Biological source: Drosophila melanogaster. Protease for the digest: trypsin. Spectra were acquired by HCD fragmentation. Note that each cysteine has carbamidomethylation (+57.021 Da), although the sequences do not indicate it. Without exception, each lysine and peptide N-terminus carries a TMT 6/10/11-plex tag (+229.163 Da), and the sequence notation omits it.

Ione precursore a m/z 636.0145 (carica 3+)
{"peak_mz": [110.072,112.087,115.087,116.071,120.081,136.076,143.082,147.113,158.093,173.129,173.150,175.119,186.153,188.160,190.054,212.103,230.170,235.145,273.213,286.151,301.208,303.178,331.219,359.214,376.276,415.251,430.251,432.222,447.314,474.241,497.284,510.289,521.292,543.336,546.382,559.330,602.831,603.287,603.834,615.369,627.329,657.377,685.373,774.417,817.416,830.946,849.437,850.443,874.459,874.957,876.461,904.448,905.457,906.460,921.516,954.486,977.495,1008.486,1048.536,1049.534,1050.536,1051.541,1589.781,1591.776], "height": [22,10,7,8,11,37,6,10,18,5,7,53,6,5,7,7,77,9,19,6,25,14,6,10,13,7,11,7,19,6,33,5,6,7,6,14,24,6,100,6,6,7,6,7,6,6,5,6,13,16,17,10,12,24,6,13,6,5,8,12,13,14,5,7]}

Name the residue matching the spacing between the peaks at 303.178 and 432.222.
Gap of 129.044 observed, consistent with residue mass 129.043 for glutamate (E).

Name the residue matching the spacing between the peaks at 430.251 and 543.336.
The gap comes to 113.085. The residue that fits is leucine or isoleucine (L/I), residue mass 113.084.

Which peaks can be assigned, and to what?
175.119: y1+ +R, 303.178: y3+ +GA, 432.222: y4+ +E, 510.289: y7++ +KTE, 774.417: y12++, 359.214: b1+ +E, 430.251: b2+ +A, 543.336: b3+ +L, 657.377: b4+ +N, 830.946: b11++, 158.093: y1-NH3+, 286.151: y3-NH3+, 331.219: a1+, 112.087: immonium R-NH3, 230.170: whole tag

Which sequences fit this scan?
EALNTEKTEEGAR
P(correct): 0.99

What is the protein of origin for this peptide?
Ensconsin, isoform F (ens, A8JNK1), residues 819 to 831; the same sequence is also encoded elsewhere (other genes: 1).